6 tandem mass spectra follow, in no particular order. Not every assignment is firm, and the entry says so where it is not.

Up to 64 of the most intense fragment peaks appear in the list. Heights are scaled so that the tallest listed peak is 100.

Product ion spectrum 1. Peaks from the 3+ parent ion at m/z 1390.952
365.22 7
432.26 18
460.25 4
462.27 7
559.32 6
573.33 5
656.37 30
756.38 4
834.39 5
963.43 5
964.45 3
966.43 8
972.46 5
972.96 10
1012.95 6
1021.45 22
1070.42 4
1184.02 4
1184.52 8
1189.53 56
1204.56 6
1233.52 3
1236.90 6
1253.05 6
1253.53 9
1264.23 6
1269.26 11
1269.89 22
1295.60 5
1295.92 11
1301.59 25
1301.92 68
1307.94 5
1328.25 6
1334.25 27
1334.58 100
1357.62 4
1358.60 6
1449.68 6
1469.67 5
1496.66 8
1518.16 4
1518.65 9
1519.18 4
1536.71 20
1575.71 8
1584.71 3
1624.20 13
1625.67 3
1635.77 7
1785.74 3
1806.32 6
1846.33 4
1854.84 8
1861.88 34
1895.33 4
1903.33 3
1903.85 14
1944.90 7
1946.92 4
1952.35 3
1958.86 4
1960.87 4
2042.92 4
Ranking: no reliable match

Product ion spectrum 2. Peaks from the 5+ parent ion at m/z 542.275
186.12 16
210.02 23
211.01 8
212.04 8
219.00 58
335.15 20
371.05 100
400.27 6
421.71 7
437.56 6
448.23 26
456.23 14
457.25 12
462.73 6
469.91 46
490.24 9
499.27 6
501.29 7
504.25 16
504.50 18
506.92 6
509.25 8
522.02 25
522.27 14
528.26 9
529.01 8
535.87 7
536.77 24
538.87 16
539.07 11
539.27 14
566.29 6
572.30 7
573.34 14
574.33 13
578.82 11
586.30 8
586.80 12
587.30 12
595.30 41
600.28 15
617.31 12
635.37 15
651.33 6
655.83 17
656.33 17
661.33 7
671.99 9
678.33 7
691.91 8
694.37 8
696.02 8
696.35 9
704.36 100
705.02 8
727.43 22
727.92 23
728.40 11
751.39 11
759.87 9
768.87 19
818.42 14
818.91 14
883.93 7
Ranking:
* RGNQSGKNVMVEPHRHEGVFIC[Carbamidomethyl]R (99%)
Fragment matches:
mz,ion
186.12,internal GK
335.15,y2
421.71,b8++
437.56,y10+++
448.23,y3
456.23,b4
462.73,b9-NH3++
469.91,y11+++
509.25,y8++
528.26,b10-NH3++
536.77,b10++
538.87,precursor-NH3^5
539.07,precursor-NH3^5 M+1
539.27,precursor-NH3^5 M+2
572.30,a6
586.30,b11++
586.80,b11++ M+1
587.30,y9++
595.30,y4
600.28,b6
655.83,y10++
656.33,y10++ M+1
671.99,b18+++
694.37,y5
704.36,y11++
705.02,b19+++
751.39,y6
759.87,y12-H2O++
768.87,y12++
818.42,y13++
883.93,y14++

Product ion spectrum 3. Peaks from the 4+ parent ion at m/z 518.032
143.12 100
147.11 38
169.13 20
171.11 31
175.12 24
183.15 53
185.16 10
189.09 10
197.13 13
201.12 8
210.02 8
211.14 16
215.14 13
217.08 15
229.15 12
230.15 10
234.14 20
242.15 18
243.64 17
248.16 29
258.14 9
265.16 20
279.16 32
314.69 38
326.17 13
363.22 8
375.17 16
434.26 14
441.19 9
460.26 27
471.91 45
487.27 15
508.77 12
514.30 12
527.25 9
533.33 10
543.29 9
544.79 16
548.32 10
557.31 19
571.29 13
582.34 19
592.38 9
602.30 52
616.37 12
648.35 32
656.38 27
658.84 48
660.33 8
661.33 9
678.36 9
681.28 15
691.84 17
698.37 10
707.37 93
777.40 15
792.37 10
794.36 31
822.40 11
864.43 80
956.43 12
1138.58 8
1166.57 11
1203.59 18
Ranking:
* LKM[Oxidation]APVPLDDSNRPASLTK (99%)
Fragment matches:
mz,ion
147.11,y1
230.15,y2-H2O
248.16,y2
279.16,b5++
326.17,internal PLD
441.19,internal PLDD
460.26,b4
471.91,y13+++
487.27,y9++
544.79,y10++
557.31,b5
592.38,b6-CH4SO
602.30,y11++
616.37,y6
656.38,b6
658.84,y12++
698.37,y13-H2O++
707.37,y13++
1166.57,b11-NH3
1203.59,y11

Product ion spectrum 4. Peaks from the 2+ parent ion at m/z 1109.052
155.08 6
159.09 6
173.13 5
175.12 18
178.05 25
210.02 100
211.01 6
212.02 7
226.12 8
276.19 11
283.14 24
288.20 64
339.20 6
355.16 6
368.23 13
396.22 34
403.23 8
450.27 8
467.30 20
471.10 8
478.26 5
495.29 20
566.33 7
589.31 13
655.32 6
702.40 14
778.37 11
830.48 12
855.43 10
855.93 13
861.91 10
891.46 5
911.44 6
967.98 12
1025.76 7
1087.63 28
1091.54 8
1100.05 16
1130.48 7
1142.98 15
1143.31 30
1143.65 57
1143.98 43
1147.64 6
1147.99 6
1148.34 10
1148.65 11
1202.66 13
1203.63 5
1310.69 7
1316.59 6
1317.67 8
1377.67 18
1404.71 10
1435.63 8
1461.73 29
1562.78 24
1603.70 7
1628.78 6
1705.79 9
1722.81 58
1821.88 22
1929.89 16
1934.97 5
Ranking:
* GPQLVC[Carbamidomethyl]TGSDDGTVKLWDIR (99%)
Fragment matches:
mz,ion
155.08,b2
159.09,Imm-W
175.12,y1
226.12,internal PQ
283.14,b3
288.20,y2
339.20,internal PQL
368.23,a4
396.22,b4
403.23,y3
467.30,a5
478.26,b5-NH3
495.29,b5
589.31,y4
655.32,b6
702.40,y5
830.48,y6
861.91,y15++
911.44,y16++
967.98,y17++
1087.63,y9
1100.05,precursor-H2O++
1130.48,b11
1202.66,y10
1317.67,y11
1404.71,y12
1461.73,y13
1562.78,y14
1628.78,b16
1705.79,y15-NH3
1722.81,y15
1821.88,y16
1929.89,b18
1934.97,y17

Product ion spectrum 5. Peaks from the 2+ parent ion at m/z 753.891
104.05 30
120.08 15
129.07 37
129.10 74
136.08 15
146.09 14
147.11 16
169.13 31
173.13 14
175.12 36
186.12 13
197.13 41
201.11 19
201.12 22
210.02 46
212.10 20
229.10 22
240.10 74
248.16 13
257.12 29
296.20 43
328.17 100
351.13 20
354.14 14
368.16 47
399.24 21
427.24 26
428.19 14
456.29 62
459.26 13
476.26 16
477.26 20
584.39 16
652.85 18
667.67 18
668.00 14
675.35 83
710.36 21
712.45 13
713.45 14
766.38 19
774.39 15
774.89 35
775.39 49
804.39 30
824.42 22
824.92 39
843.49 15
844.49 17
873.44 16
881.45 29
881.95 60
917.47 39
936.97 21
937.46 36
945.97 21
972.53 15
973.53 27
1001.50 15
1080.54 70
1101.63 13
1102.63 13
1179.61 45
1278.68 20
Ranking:
* MPVVYLEPC[Carbamidomethyl]AVTK (99%)
Fragment matches:
mz,ion
104.05,Imm-M
129.10,y1-H2O
136.08,Imm-Y
147.11,y1
201.11,a2
229.10,b2
248.16,y2
296.20,internal PVV
328.17,b3
399.24,a4
427.24,b4
428.19,internal PC[Carbamidomethyl]AV
459.26,internal PVVY
675.35,y6
804.39,y7
917.47,y8
1080.54,y9
1179.61,y10
1278.68,y11

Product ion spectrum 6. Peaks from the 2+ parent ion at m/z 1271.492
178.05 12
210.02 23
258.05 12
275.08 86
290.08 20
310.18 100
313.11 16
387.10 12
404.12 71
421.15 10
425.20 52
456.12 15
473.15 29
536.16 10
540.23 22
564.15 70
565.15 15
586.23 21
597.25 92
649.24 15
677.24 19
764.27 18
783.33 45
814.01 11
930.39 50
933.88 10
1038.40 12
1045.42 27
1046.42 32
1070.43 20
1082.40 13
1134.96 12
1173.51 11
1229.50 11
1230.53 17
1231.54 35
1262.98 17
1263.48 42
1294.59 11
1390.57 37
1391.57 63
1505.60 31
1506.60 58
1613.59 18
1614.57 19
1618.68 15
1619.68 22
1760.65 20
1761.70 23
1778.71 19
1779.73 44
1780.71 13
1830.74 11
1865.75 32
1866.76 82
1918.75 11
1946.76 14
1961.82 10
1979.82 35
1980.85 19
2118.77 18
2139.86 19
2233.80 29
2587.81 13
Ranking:
* NC[Carbamidomethyl]EC[Carbamidomethyl]LSC[Carbamidomethyl]IDC[Carbamidomethyl]GKDFWGDDYK (99%)
Fragment matches:
mz,ion
258.05,b2-NH3
275.08,b2
290.08,internal C[Carbamidomethyl]E
310.18,y2
387.10,b3-NH3
404.12,b3
425.20,y3
536.16,a4
540.23,y4
564.15,b4
565.15,b4 M+1
597.25,y5
649.24,a5
677.24,b5
764.27,b6
783.33,y6
930.39,y7
1045.42,y8
1046.42,y8 M+1
1173.51,y9
1230.53,y10
1262.98,precursor-NH3++
1263.48,precursor-NH3++ M+1
1390.57,y11
1505.60,y12
1618.68,y13
1619.68,y13 M+1
1761.70,y14-NH3
1778.71,y14
1865.75,y15
1961.82,y16-NH3

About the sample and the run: Sample from Mus musculus. The peptides were measured on Q Exactive Plus.